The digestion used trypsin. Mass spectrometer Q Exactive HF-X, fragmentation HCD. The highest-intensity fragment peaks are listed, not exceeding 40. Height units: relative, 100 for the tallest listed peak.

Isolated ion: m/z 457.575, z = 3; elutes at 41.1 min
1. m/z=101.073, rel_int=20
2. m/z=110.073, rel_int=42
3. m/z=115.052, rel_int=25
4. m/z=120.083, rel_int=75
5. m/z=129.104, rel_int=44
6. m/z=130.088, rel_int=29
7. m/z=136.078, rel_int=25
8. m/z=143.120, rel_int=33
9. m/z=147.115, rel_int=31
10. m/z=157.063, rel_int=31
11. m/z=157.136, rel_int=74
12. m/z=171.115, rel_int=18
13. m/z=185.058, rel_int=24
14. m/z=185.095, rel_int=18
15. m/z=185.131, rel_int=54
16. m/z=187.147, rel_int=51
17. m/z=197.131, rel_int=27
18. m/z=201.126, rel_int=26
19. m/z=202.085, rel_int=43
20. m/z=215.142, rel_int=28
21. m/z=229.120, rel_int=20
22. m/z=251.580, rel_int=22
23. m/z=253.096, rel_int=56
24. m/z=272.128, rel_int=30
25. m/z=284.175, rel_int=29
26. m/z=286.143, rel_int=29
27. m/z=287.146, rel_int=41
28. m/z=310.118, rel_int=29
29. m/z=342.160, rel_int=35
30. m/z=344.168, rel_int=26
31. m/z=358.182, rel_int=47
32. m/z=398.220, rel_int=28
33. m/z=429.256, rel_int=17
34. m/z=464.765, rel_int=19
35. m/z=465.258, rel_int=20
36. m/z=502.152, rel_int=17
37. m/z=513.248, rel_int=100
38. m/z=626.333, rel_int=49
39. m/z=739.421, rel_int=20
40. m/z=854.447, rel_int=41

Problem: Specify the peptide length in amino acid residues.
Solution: 12 residues.

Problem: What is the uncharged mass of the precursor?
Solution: The m/z less the proton mass (1.00728), all multiplied by 3, is 1369.703 Da.

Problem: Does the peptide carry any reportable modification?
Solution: Yes, it has deamidation on N9.

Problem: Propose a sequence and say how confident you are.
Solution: SNTTIDLLN(deam)NHK - high

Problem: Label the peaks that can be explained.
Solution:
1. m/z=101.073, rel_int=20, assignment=unassigned
2. m/z=110.073, rel_int=42, assignment=H immonium
3. m/z=115.052, rel_int=25, assignment=unassigned
4. m/z=120.083, rel_int=75, assignment=unassigned
5. m/z=129.104, rel_int=44, assignment=y1-H2O
6. m/z=130.088, rel_int=29, assignment=y1-NH3
7. m/z=136.078, rel_int=25, assignment=unassigned
8. m/z=143.120, rel_int=33, assignment=unassigned
9. m/z=147.115, rel_int=31, assignment=y1
10. m/z=157.063, rel_int=31, assignment=unassigned
11. m/z=157.136, rel_int=74, assignment=unassigned
12. m/z=171.115, rel_int=18, assignment=unassigned
13. m/z=185.058, rel_int=24, assignment=b2-NH3
14. m/z=185.095, rel_int=18, assignment=unassigned
15. m/z=185.131, rel_int=54, assignment=unassigned
16. m/z=187.147, rel_int=51, assignment=unassigned
17. m/z=197.131, rel_int=27, assignment=unassigned
18. m/z=201.126, rel_int=26, assignment=unassigned
19. m/z=202.085, rel_int=43, assignment=b2
20. m/z=215.142, rel_int=28, assignment=unassigned
21. m/z=229.120, rel_int=20, assignment=unassigned
22. m/z=251.580, rel_int=22, assignment=unassigned
23. m/z=253.096, rel_int=56, assignment=unassigned
24. m/z=272.128, rel_int=30, assignment=unassigned
25. m/z=284.175, rel_int=29, assignment=y2
26. m/z=286.143, rel_int=29, assignment=unassigned
27. m/z=287.146, rel_int=41, assignment=unassigned
28. m/z=310.118, rel_int=29, assignment=unassigned
29. m/z=342.160, rel_int=35, assignment=unassigned
30. m/z=344.168, rel_int=26, assignment=unassigned
31. m/z=358.182, rel_int=47, assignment=unassigned
32. m/z=398.220, rel_int=28, assignment=y3
33. m/z=429.256, rel_int=17, assignment=unassigned
34. m/z=464.765, rel_int=19, assignment=unassigned
35. m/z=465.258, rel_int=20, assignment=unassigned
36. m/z=502.152, rel_int=17, assignment=unassigned
37. m/z=513.248, rel_int=100, assignment=y4
38. m/z=626.333, rel_int=49, assignment=y5
39. m/z=739.421, rel_int=20, assignment=y6
40. m/z=854.447, rel_int=41, assignment=y7

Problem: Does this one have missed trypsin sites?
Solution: There are none.

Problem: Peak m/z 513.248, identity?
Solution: m/z 513.248 is assigned as y4, that is, the last 4 residues (NNHK), charge 1+.

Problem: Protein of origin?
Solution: Nitroreductase family protein (KII88_08995, A0AB35G242, Leuconostoc gelidum), residues 2 to 13 (other genes whose proteins hold it: 1).